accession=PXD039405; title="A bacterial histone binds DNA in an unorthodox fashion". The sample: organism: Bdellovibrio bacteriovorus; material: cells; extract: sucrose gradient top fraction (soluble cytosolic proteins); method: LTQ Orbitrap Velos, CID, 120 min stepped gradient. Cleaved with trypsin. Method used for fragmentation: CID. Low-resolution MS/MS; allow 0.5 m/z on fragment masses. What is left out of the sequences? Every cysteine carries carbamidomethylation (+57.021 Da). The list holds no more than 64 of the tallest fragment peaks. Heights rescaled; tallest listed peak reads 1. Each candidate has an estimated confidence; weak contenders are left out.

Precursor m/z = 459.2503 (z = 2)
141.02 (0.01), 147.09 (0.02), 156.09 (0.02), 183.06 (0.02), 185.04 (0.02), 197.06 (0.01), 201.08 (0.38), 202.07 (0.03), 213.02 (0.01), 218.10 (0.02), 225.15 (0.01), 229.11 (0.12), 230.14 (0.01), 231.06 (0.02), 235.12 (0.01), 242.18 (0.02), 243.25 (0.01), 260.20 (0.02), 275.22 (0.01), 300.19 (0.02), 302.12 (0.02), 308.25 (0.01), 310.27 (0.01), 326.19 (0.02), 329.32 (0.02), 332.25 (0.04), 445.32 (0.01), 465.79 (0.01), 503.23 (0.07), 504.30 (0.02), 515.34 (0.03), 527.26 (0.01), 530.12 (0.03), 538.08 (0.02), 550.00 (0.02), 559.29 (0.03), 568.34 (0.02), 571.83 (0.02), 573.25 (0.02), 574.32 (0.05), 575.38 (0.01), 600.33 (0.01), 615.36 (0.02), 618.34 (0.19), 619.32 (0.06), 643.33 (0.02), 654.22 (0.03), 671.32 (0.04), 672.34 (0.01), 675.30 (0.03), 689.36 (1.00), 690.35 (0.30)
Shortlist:
1. DIADDIKK - near certain, 99%
Modified residues: none
Monoisotopic mass: 916.4866 Da
Precursor error: -0.6 ppm
Intensity explained: 75%
Organism: Bdellovibrio bacteriovorus
Precursor neutral mass: 916.486 Da
Marked peaks: 147.09 y1; 201.08 a2; 229.11 b2; 300.19 b3; 503.23 y4; 504.30 y4 iso1; 530.12 b5; 618.34 y5; 619.32 y5 iso1; 643.33 b6; 671.32 y6-H2O; 689.36 y6; 690.35 y6 iso1